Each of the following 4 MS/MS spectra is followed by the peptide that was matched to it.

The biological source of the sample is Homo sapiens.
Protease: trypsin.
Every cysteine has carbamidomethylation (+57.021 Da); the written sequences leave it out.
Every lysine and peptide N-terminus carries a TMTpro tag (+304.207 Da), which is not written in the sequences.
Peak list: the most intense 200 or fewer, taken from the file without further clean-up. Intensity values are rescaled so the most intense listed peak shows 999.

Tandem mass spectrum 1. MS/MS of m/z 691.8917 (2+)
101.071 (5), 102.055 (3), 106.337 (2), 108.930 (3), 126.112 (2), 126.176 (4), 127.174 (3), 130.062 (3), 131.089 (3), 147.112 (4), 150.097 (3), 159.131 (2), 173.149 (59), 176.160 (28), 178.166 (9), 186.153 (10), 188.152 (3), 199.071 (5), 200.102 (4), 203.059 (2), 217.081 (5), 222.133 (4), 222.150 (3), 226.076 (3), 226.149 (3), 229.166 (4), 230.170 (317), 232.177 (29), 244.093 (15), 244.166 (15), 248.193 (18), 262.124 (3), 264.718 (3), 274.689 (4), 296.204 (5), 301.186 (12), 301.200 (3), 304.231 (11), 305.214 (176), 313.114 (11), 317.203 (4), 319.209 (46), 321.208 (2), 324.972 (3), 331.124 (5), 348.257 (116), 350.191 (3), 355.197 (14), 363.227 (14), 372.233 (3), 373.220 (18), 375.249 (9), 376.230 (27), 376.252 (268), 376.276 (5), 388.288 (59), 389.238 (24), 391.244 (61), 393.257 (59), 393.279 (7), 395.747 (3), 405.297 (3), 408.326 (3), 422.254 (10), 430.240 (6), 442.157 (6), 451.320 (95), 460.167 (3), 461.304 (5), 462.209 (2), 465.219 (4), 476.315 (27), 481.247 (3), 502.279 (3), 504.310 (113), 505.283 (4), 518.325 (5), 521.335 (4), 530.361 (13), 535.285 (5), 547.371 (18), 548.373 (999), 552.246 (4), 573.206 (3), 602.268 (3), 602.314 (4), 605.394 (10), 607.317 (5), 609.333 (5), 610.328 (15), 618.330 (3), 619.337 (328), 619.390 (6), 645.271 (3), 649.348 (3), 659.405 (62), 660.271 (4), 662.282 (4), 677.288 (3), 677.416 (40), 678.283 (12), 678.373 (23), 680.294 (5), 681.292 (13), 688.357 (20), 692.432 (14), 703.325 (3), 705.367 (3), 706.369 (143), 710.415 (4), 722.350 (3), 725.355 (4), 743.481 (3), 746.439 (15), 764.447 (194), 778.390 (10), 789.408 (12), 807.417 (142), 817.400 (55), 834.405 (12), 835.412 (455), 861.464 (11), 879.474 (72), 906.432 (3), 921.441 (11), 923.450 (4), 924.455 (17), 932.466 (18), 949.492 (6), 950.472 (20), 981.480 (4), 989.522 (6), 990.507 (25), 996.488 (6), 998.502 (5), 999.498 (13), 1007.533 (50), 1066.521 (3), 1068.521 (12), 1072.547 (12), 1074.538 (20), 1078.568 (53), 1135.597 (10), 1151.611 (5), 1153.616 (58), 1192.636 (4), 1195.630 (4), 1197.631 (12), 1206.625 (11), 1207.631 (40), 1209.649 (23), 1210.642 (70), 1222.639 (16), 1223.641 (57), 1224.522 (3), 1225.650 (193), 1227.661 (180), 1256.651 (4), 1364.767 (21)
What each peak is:
451.320 y1
548.373 y2
677.416 y3
764.447 y4
879.474 y5
1007.533 y6
376.252 b1
504.310 b2
619.337 b3
706.369 b4
835.412 b5
932.466 b6
530.361 y2-H2O
659.405 y3-H2O
746.439 y4-H2O
861.464 y5-H2O
989.522 y6-H2O
990.507 y6-NH3
602.314 b3-NH3
688.357 b4-H2O
817.400 b5-H2O
348.257 a1
476.315 a2
678.373 a4
807.417 a5
199.071 internal-SE-H2O
217.081 internal-SE
244.093 internal-QD
313.114 internal-QDS-H2O
331.124 internal-QDS
460.167 internal-QDSE
101.071 Imm-Q
102.055 Imm-E
305.214 intact tag
Sequence: AQDSEPK (0.99)
Mods: only the fixed ones
Molecular formula: C47[13C]14H101N11[15N]4O20
Share of listed intensity explained: 63%
Source protein: Tensin-1 (TNS1, Q9HBL0)
Order not shown by the fragments: none

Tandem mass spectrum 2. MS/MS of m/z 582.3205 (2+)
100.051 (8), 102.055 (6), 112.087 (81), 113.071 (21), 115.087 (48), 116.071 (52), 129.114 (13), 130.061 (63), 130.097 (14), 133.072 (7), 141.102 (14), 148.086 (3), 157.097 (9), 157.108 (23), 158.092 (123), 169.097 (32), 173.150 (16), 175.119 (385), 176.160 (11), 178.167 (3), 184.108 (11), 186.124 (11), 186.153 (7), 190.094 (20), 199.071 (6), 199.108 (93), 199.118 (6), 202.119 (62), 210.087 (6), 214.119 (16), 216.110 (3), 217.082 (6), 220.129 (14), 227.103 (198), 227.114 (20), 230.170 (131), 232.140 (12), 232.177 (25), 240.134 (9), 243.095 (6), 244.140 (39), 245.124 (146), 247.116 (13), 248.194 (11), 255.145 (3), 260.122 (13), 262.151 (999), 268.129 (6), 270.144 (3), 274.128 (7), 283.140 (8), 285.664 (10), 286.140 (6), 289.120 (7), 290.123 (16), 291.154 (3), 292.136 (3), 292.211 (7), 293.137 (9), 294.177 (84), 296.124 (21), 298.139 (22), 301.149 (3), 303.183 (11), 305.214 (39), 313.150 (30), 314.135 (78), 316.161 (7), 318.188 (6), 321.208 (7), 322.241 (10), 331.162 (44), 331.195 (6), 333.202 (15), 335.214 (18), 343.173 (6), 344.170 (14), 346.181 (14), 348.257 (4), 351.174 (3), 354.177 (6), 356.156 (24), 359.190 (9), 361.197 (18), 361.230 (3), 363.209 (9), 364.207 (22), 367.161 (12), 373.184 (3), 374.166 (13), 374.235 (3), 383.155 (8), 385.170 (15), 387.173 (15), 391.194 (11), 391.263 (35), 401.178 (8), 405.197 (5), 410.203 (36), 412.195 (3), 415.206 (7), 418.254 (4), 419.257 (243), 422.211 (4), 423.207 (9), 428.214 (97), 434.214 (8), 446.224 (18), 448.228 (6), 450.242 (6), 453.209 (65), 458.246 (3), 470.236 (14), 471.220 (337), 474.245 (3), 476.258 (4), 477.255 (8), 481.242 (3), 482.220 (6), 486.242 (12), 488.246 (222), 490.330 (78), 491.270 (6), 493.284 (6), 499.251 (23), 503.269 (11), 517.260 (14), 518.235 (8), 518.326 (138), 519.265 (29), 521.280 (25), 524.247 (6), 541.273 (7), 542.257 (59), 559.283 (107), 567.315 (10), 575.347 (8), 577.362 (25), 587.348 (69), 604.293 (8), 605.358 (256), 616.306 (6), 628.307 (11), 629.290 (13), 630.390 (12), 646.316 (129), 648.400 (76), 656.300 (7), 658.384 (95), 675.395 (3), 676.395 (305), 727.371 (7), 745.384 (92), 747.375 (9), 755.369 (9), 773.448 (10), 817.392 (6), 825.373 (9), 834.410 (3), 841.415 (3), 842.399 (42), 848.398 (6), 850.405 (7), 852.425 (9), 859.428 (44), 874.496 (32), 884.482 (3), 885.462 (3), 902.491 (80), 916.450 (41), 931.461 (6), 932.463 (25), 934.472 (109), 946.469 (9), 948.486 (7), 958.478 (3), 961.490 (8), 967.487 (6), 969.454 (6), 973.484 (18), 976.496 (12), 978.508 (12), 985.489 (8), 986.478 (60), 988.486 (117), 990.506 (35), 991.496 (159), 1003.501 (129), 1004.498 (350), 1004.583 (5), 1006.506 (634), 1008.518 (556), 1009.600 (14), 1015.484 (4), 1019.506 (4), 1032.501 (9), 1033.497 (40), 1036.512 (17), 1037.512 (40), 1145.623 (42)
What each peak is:
175.119 y1
262.151 y2
391.194 y3
488.246 y4
559.283 y5
646.316 y6
745.384 y7
419.257 b1
518.326 b2
605.358 b3
676.395 b4
773.448 b5
902.491 b6
157.108 y1-H2O
158.092 y1-NH3
244.140 y2-H2O
245.124 y2-NH3
373.184 y3-H2O
374.166 y3-NH3
470.236 y4-H2O
471.220 y4-NH3
541.273 y5-H2O
542.257 y5-NH3
628.307 y6-H2O
629.290 y6-NH3
727.371 y7-H2O
587.348 b3-H2O
658.384 b4-H2O
884.482 b6-H2O
885.462 b6-NH3
391.263 a1
490.330 a2
577.362 a3
648.400 a4
874.496 a6
141.102 internal-AP-CO
169.097 internal-AP
199.071 internal-ES-H2O
199.108 internal-PE-CO
217.082 internal-ES
227.103 internal-PE
296.124 internal-PES-H2O
298.139 internal-APE
314.135 internal-PES
385.170 internal-SAPE
102.055 Imm-E
112.087 Imm-R-NH3
129.114 Imm-R
305.214 intact tag
Sequence: NVSAPESR (0.99)
Mods: only the fixed ones
Molecular formula: C42[13C]7H83N13[15N]2O17
Share of listed intensity explained: 53%
Source protein: Large ribosomal subunit protein mL44 (MRPL44, Q9H9J2)
Order not shown by the fragments: none

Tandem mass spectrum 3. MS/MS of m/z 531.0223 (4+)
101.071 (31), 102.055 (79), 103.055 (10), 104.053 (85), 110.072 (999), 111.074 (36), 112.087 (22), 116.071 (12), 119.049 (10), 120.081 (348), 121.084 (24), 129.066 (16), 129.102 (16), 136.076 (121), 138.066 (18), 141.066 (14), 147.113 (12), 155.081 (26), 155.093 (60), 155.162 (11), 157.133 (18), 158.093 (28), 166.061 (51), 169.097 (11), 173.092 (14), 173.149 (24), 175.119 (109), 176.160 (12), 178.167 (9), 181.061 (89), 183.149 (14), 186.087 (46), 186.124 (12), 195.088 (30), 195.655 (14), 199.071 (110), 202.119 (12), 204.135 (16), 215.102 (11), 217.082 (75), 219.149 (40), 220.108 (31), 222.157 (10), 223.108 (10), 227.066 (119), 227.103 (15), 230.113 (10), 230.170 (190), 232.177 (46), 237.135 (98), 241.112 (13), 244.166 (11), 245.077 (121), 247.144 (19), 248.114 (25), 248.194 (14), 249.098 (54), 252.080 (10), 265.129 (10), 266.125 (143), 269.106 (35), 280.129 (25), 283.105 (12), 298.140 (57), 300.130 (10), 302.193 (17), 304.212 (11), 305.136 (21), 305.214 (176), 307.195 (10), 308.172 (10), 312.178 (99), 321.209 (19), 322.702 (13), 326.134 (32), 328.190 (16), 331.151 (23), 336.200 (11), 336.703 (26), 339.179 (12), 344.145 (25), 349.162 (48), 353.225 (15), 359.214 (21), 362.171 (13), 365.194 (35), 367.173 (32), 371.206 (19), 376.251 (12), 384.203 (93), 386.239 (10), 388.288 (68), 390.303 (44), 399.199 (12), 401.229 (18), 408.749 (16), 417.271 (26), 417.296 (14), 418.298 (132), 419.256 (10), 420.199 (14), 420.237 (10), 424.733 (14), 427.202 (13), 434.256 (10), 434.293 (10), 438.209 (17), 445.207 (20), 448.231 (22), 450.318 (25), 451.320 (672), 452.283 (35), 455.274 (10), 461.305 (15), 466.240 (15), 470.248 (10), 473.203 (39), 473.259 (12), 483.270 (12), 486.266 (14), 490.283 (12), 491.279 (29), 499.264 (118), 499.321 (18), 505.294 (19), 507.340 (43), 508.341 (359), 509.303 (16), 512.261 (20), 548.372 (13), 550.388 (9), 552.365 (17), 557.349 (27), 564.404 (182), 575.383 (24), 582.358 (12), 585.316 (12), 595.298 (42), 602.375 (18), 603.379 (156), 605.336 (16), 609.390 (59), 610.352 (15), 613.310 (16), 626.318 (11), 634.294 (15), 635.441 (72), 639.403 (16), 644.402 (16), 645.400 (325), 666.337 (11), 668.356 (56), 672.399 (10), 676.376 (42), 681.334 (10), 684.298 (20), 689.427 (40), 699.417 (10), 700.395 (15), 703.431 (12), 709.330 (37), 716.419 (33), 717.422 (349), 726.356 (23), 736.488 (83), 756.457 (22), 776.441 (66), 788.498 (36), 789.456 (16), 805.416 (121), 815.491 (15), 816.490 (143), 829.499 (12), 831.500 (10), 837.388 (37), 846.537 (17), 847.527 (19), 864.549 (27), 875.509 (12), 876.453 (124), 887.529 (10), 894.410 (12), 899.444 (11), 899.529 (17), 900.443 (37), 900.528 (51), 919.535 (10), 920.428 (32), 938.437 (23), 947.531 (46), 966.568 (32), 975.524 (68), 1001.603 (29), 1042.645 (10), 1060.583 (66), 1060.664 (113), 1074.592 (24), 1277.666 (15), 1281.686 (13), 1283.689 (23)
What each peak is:
175.119 y1
312.178 y2
427.202 y3
186.087 y4+++
434.256 b1
505.294 b2
668.356 b3
805.416 b4
876.453 b5
975.524 b6
1074.592 b7
158.093 y1-NH3
947.531 a6
308.172 internal-HAV
102.055 Imm-E
110.072 Imm-H
112.087 Imm-R-NH3
136.076 Imm-Y
305.214 intact tag
111.074 Imm-H 13C
Sequence: EAYHAVVLSYGAEDHR (0.99)
Mods: only the fixed ones
Molecular formula: C88[13C]7H142N24[15N]2O29
Share of listed intensity explained: 23%
Source protein: NADPH:adrenodoxin oxidoreductase, mitochondrial (FDXR, P22570)
Order not shown by the fragments: L8-A12

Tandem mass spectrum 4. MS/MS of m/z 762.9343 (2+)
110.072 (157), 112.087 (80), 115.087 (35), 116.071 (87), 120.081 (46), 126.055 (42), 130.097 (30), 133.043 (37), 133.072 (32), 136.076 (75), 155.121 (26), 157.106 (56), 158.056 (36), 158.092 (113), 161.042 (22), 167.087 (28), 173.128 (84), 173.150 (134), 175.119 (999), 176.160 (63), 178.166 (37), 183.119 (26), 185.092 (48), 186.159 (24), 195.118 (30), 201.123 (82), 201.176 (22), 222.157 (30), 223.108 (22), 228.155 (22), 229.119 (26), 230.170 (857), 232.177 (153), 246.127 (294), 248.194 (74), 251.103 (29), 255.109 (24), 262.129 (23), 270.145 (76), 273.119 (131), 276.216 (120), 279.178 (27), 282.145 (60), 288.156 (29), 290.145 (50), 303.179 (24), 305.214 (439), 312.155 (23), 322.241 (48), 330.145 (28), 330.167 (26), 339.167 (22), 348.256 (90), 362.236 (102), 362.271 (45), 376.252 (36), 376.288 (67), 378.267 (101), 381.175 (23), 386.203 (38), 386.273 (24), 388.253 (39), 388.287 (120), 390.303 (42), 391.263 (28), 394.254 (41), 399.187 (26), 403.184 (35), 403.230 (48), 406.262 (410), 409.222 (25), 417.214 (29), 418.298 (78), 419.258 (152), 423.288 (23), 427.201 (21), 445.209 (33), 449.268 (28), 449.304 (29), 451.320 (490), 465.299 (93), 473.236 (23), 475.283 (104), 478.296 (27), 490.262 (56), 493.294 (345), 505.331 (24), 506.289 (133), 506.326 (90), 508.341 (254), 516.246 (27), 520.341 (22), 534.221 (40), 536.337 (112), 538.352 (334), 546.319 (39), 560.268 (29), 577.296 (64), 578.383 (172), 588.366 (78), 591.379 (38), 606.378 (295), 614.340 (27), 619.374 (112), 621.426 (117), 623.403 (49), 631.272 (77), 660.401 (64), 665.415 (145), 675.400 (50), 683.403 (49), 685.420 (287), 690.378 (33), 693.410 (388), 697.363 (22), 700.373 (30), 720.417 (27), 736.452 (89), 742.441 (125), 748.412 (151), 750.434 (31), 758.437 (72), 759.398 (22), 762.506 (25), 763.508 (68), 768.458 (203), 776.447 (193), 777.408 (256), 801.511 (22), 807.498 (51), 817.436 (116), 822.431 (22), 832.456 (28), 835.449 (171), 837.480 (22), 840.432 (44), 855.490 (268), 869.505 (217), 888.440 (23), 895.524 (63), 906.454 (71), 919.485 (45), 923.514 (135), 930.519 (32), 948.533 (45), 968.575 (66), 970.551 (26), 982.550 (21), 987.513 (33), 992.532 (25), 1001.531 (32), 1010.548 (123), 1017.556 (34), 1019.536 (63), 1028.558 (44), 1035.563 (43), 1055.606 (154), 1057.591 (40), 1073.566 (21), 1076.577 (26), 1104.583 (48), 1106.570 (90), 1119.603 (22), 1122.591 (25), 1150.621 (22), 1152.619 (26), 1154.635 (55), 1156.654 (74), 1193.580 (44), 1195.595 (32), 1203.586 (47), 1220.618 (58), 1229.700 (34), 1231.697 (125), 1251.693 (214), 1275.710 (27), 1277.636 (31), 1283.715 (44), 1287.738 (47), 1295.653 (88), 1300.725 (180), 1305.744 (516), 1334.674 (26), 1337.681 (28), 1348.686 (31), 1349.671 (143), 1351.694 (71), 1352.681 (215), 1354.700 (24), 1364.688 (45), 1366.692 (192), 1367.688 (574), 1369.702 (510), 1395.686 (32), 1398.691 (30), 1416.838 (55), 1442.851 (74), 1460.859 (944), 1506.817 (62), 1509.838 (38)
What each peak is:
451.320 y1
538.352 y2
685.420 y3
832.456 y4
919.485 y5
1119.603 y7
406.262 b1
493.294 b2
606.378 b3
693.410 b4
987.513 b6
520.341 y2-H2O
768.458 y4-CH4SO
855.490 y5-CH4SO
968.575 y6-CH4SO
1055.606 y7-CH4SO
475.283 b2-H2O
588.366 b3-H2O
675.400 b4-H2O
776.447 b5-CH4SO
822.431 b5-H2O
923.514 b6-CH4SO
1010.548 b7-CH4SO
378.267 a1
465.299 a2
578.383 a3
665.415 a4
120.081 Imm-F
305.214 intact tag
Sequence: TSLSM[+15.9949]FSK (0.99)
Mods: oxidation on M5
Molecular formula: C55[13C]14H115N11[15N]4O20S
Share of listed intensity explained: 26%
Source protein: Sorting nexin-2 (SNX2, O60749)
Order not shown by the fragments: none